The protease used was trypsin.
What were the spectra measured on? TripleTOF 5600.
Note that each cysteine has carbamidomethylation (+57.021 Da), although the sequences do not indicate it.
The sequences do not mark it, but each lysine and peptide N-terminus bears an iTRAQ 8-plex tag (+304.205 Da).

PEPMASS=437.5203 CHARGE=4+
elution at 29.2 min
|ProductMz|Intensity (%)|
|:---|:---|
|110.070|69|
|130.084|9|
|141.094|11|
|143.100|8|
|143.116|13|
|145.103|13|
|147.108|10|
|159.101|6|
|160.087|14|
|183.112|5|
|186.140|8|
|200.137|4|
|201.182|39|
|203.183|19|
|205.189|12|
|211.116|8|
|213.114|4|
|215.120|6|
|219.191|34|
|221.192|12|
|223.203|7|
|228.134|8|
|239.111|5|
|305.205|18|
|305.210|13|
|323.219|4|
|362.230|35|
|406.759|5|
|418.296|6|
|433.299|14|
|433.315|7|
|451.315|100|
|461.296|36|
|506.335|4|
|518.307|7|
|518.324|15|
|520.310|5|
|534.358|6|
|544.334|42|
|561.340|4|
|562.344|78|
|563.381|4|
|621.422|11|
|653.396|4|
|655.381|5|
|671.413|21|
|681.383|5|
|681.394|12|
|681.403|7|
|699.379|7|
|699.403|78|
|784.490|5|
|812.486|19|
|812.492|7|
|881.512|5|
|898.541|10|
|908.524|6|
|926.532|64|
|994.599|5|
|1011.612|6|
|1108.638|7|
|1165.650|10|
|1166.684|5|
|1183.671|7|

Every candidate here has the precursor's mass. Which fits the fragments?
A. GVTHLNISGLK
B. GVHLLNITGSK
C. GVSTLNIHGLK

A
Match counts for b and y ions: 10 for A, 3 for B and 5 for C.

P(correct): 99%
Fragment assignments:
110.070	H immonium
200.137	internal LN-28
211.116	internal TH-28
228.134	internal LN
239.111	internal TH
305.210	cleaved tag
362.230	b1
433.299	a2
451.315	y1
461.296	b2
520.310	b7^2
534.358	a3
544.334	b3-18
562.344	b3
621.422	y3
671.413	a4
681.394	b4-18
699.403	b4
784.490	a5
812.492	b5
908.524	b6-18
926.532	b6
1108.638	b8-18
1165.650	b9-18
1183.671	b9